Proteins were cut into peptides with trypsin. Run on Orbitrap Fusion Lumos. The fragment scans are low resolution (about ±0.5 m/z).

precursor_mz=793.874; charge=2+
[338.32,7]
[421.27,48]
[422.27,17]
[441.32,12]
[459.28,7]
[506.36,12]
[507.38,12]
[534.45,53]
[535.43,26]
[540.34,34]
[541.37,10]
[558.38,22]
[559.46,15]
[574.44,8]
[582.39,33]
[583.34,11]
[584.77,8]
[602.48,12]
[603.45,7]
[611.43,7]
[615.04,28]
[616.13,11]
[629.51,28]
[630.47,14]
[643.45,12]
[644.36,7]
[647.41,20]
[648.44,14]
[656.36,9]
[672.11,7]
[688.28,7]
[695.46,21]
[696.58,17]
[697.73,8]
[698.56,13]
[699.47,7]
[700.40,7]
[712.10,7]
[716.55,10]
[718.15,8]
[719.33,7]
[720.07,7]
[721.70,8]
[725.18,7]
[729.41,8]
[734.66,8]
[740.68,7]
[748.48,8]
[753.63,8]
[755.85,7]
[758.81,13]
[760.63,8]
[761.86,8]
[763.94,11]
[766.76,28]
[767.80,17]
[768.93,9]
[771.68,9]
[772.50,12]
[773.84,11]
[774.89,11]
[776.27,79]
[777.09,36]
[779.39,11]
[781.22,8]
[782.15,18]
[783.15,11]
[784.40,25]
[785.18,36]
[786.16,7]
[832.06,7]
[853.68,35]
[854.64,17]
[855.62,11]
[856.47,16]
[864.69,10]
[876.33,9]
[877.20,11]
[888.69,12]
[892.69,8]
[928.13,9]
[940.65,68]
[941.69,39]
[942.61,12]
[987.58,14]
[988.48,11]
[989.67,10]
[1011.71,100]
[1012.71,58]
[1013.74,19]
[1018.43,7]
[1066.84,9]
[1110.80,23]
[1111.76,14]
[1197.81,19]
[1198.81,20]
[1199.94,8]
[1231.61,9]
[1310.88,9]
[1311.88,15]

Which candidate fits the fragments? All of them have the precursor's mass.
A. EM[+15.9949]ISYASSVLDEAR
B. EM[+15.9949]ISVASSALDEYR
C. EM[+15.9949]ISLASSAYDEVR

B, that is, EM[+15.9949]ISVASSALDEYR. The b and y ions that match come to 6 for A, 15 for B and 5 for C.

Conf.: secure
Assigned peaks:
m/z 1011.71: y(9)
m/z 940.65: y(8)
m/z 1012.71: y(9) 13C
m/z 941.69: y(8) 13C
m/z 785.18: prec-H2O++
m/z 853.68: y(7)
m/z 582.39: y(4)
m/z 766.76: y(6)
m/z 629.51: b(6)-H2O
m/z 1110.80: y(10)
m/z 558.38: b(5)-H2O
m/z 695.46: y(5)
m/z 647.41: b(6)
m/z 1197.81: y(11)
m/z 767.80: y(6) 13C
m/z 854.64: y(7) 13C
m/z 1111.76: y(10) 13C
m/z 630.47: b(6)-H2O 13C
m/z 583.34: y(4) 13C
m/z 716.55: b(7)-H2O
m/z 1310.88: y(12)
m/z 734.66: b(7)
m/z 892.69: b(9)
m/z 338.32: y(2)
m/z 459.28: b(4)-H2O